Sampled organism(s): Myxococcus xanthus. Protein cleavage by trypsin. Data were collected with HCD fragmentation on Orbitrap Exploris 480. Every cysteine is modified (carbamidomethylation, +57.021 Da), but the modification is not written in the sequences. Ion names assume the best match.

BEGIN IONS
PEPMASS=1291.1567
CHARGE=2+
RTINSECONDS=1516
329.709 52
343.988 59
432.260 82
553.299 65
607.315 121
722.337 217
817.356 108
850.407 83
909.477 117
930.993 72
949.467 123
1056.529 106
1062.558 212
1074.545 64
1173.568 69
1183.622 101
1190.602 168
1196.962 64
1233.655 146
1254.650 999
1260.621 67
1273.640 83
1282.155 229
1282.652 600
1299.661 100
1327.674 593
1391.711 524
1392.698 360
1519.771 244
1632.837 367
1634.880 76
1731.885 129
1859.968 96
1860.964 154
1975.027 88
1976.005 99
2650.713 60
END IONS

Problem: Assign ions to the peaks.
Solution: 432.260 (y4) | 909.477 (y9) | 1056.529 (y10) | 1254.650 (y12) | 1391.711 (y13) | 1519.771 (y14) | 1632.837 (y15) | 1731.885 (y16) | 1859.968 (y17) | 1975.027 (y18) | 1233.655 (y22^2+) | 607.315 (b5) | 722.337 (b6) | 850.407 (b7) | 949.467 (b8) | 1062.558 (b9) | 1190.602 (b10) | 1327.674 (b11) | 1173.568 (b10-17) | 1282.155 (prec-18^2+) | 1282.652 (prec-17^2+) | 1860.964 (y17 isotope)

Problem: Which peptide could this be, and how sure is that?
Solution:
1. DTYKVDQVIQHPTFGTGYVSAVR, 99%

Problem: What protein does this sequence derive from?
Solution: Uncharacterized protein (HNV28_34620, A0A7Y4IR03), residues 150 to 172; number of other genes with the same peptide: 1.

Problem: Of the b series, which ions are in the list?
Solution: b5, b6, b7, b8, b9, b10 and b11.

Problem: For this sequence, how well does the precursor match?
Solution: The m/z should be 1291.1559 in theory, so the error is +0.6 ppm.